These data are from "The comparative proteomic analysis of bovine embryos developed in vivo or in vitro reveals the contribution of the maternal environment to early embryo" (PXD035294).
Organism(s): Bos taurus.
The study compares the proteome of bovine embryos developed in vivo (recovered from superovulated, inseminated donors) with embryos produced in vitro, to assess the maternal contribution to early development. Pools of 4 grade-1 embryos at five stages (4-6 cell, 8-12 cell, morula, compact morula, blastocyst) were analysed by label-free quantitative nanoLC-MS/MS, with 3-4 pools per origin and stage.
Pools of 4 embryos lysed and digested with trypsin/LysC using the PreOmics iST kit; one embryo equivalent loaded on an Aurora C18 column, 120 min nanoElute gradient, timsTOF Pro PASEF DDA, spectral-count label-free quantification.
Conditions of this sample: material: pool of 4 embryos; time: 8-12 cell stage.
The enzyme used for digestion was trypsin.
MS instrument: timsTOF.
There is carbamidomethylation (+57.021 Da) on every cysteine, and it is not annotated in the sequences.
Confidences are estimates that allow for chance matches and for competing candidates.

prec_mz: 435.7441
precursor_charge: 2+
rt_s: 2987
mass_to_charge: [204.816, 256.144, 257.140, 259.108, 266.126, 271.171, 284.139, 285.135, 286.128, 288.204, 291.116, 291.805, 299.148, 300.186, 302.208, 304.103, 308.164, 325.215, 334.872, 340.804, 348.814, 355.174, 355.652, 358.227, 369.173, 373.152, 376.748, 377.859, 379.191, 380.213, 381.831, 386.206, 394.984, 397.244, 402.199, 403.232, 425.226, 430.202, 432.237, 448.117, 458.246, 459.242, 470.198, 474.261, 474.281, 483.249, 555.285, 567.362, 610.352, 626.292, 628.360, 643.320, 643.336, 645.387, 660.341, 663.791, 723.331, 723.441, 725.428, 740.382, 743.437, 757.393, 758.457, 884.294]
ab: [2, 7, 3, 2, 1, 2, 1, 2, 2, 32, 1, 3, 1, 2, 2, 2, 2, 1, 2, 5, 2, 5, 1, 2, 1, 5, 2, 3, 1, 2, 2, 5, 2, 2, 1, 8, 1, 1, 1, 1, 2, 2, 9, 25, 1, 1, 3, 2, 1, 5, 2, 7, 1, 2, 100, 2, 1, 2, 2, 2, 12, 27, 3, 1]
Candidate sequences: {"IPWADLR": "99%"}
Modifications: none | Elemental formula: C41H63N11O10 | Calculated monoisotopic mass: 869.4759 Da | Matched intensity: 68% | Bond coverage: 5 of 6 | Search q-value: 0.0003 | Protein match: NLR family pyrin domain containing 13 (NLRP13, G3MYV6) | Position in protein: 49-55 | Protein's organism: Bos taurus
Assigned peaks: 288.20 is y2, 403.23 is y3, 474.26 is y4, 660.34 is y5, 757.39 is y6, 271.17 is y2-NH3, 386.21 is y3-NH3, 643.32 is y5-NH3, 740.38 is y6-NH3, 256.14 is internal-PW-CO, 284.14 is internal-PW, 355.17 is internal-PWA, 470.20 is internal-PWAD